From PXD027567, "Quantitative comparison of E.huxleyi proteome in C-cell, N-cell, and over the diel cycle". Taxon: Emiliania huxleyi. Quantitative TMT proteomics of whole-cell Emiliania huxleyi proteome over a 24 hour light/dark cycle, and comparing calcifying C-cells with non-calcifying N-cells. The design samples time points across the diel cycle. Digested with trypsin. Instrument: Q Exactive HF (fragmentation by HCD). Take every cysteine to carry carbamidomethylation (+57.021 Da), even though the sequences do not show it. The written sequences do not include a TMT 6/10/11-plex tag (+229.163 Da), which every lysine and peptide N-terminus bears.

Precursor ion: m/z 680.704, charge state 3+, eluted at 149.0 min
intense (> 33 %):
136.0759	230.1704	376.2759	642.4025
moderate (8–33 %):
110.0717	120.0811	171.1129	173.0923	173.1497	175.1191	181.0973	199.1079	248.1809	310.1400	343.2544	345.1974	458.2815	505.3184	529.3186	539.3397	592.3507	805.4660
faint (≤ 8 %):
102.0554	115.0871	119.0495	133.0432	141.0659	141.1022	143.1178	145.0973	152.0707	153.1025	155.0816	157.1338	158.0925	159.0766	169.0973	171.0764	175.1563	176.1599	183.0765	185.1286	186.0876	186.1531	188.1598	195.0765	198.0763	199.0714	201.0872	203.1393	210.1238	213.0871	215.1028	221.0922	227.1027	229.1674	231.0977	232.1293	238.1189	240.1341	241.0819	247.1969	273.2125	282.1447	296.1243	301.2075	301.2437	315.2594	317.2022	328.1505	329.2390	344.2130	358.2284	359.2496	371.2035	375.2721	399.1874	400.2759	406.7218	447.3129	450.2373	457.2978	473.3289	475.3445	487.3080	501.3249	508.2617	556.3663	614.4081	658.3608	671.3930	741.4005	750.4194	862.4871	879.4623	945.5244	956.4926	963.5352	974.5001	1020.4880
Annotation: 102.0554 -> imm(E), 136.0759 -> imm(Y), 230.1704 -> intact tag, 310.1400 -> PTE-H2O internal, 315.2594 -> a1+, 328.1505 -> PTE internal, 343.2544 -> b1+, 359.2496 -> y1-NH3+, 376.2759 -> y1+, 399.1874 -> PTEA internal, 458.2815 -> b2+, 487.3080 -> y2-H2O+, 501.3249 -> a3+, 505.3184 -> y2+, 529.3186 -> b3+, 592.3507 -> y3+, 614.4081 -> a4+, 642.4025 -> b4+, 750.4194 -> y5+, 805.4660 -> b5+, 862.4871 -> b6+, 879.4623 -> y6+, 945.5244 -> b7-H2O+, 963.5352 -> b7+
Shortlist: {"LDALYGTPTEASSEK": "99%"}
Elemental formula: C84[13C]8H148N18[15N]2O31 | Intensity explained: 49% | Bond coverage: 12 of 14 | Protein's organism: Emiliania huxleyi | Measured neutral mass: 2039.090 Da | Stretches of unproven order: P8-T9, A11-S12